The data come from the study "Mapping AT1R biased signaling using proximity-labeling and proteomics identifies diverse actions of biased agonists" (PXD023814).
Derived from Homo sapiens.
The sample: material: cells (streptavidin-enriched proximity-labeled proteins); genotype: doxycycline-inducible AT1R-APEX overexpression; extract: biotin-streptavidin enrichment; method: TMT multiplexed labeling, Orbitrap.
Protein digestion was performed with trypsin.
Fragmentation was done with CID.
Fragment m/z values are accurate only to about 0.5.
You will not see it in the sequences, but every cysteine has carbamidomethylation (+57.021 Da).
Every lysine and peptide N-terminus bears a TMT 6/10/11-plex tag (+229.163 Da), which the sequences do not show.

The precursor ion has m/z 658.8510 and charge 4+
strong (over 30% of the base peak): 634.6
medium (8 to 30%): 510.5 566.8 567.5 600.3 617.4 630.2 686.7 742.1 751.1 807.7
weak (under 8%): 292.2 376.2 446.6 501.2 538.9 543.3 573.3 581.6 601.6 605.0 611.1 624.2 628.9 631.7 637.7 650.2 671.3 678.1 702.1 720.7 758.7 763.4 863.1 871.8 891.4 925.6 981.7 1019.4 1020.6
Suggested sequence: QLEYQQLEDDKLS(ph)QK [0.95]
PTMs: phosphorylation on S13
Precursor error: -0.6 ppm
Backbone bonds with an ion: 9 of 14
Protein match: Band 4.1-like protein 3 (EPB41L3, Q9Y2J2)
Protein positions: 76-90
Measured neutral mass: 2631.375 Da
Marked peaks:
  376.2 y1
  510.5 b6++
  566.8 b7++
  573.3 y3-H3PO4
  600.3 b3
  628.9 y6++
  634.6 prec-H3PO4++++
  671.3 y3
  686.7 y7++
  702.1 y8-H3PO4++
  742.1 y8-H2O++
  751.1 y8++
  763.4 b4
  807.7 y9++
  891.4 b5
  981.7 b12++
  1019.4 b6
  1020.6 b6 isotope